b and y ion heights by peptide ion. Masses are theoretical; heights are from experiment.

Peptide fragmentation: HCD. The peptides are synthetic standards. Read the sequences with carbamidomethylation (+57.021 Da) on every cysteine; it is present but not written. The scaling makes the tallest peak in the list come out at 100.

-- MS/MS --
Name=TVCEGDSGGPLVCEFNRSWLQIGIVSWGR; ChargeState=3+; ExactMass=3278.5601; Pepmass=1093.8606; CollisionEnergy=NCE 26
Peak m/z   Relative % Annotation
1054.528   100        y17++
1309.668   88         y23++
1266.152   75         y22++
1209.131   62         y20++
1460.214   54         y26++
774.426    42         y7
1237.642   42         y21++
1540.229   38         y27++
201.123    33         b2
361.154    29         b3
1104.063   29         y18++
887.510    25         y8
1015.568   25         y9
1128.652   21         y10
1367.182   21         y24++
175.119    17         y1
505.252    17         y4
604.320    17         y5
836.458    17         y14++
974.513    17         y16++
1401.764   12         y12
490.197    8          b4
909.992    8          y15++
1160.605   8          y19++

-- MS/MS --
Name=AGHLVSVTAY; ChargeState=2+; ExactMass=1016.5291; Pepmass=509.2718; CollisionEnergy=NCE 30
Peak m/z   Relative % Annotation
182.081    100        y1
253.118    41         y2
478.277    31         b5
765.425    20         b8
379.209    18         b4
565.309    16         b6
664.378    12         b7
836.462    11         b9
266.125    10         b3
383.216    8          b8++
354.166    5          y3
418.735    4          b9++
129.066    3          b2
752.419    1          y7

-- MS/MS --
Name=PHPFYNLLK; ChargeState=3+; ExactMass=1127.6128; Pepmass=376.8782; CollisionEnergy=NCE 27
Peak m/z   Relative % Annotation
235.119    100        b2
479.240    49         b4
487.324    29         y4
260.197    28         y2
147.113    26         y1
373.281    17         y3
650.387    11         y5
642.303    9          b5
332.172    8          b3
756.346    8          b6
378.677    5          b6++
447.758    4          y7++
240.124    3          b4++
187.144    2          y3++
797.456    2          y6
869.430    1          b7

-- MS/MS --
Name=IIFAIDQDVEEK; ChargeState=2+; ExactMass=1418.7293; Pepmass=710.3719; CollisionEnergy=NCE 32
Peak m/z   Relative % Annotation
1193.568   100        y10
227.175    78         b2
862.379    67         y7
975.463    56         y8
1046.500   49         y9
374.244    25         b3
747.352    22         y6
445.281    20         b4
504.266    17         y4
619.293    14         y5
405.198    13         y3
276.155    10         y2
597.288    6          y10++
147.113    5          y1
1306.652   5          y11
488.235    4          y8++
558.365    1          b5

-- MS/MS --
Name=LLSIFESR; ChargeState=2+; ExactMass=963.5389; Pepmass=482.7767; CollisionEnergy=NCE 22
Peak m/z   Relative % Annotation
738.378    100        y6
227.175    37         b2
538.262    24         y4
651.346    10         y5
314.207    7          b3
851.462    6          y7
391.194    4          y3
262.151    3          y2
369.693    2          y6++
426.235    2          y7++

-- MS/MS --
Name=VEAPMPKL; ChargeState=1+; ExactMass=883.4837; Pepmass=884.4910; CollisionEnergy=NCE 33
Peak m/z   Relative % Annotation
357.250    100        y3
585.343    37         y5
656.380    25         y6
397.208    15         b4
300.155    12         b3
260.197    11         y2
229.118    6          b2
488.290    6          y4
528.249    6          b5
785.423    3          y7

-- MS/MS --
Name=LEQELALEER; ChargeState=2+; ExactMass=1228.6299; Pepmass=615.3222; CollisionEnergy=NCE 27
Peak m/z   Relative % Annotation
617.325    100        y5
987.511    73         y8
730.409    64         y6
859.452    60         y7
546.288    58         y4
243.134    47         b2
433.204    35         y3
371.193    29         b3
500.235    22         b4
494.259    21         y8++
304.162    19         y2
175.119    9          y1
1116.553   9          y9
613.319    8          b5
684.356    7          b6
365.708    4          y6++
558.780    3          y9++
797.440    2          b7